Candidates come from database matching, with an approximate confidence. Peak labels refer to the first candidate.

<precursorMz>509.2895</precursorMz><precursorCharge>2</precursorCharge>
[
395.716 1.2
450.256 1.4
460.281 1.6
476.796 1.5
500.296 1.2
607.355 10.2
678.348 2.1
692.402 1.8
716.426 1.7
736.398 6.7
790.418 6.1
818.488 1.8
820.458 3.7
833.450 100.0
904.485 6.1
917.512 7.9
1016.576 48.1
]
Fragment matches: 607.355 y4, 736.398 y5 +E, 833.450 y6 +P, 904.485 y7 +A
Likeliest peptide: LAPEFAK(+86.04)R, 85%; else anything else, 15%
Mods: hydroxyisobutyrylation on K7 | Calculated monoisotopic mass: 1016.5655 Da | Mass error: -1.0 ppm | Bond coverage: 4 of 7 | Residues the ladder does not order: F5-R8

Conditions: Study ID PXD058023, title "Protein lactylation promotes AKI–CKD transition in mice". Sample origin: Mus musculus. Digestion protease: trypsin. Mass spectrometer: timsTOF Pro. Fragments with a clear isotope pattern were recalculated as singly charged ions.